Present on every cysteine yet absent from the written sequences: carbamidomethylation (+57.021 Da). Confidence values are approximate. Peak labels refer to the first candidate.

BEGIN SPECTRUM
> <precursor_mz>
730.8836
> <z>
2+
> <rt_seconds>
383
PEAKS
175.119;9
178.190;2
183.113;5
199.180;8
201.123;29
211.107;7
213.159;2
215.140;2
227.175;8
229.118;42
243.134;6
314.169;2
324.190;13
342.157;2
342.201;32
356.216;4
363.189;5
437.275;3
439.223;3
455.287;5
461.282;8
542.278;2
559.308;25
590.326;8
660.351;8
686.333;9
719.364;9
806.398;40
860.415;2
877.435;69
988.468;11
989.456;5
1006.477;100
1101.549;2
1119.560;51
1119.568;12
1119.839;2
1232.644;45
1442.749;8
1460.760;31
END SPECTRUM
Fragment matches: {"y1": 175.119, "int LL-CO": 199.180, "a2": 201.123, "b2-H2O": 211.107, "int VL": 213.159, "int LE-CO": 215.140, "int LL": 227.175, "b2": 229.118, "int LE": 243.134, "int LEA": 314.169, "b3-H2O": 324.190, "b3": 342.201, "int LLE": 356.216, "b4-H2O": 437.275, "y8++": 439.223, "b4": 455.287, "y4": 461.282, "y5": 590.326, "y6": 719.364, "y7": 806.398, "y8-NH3": 860.415, "y8": 877.435, "y9-H2O": 988.468, "y9-NH3": 989.456, "y9": 1006.477, "y10": 1119.560, "y11": 1232.644, "precursor": 1460.760}
Peptide: EVLLEASEETGKR
P(correct): 99%
Lower-ranked matches: none in contention
Monoisotopic mass: 1459.7518 Da
Mass error: +0.6 ppm
Matched intensity: 87%
Observed mass: 1459.753 Da
Order taken from the database: E1-V2, T10-K12

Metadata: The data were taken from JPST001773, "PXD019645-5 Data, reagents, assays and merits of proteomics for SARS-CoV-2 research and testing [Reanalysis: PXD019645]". The proteins underwent trypsin digestion. Mass spectrometer used: Orbitrap Fusion Lumos.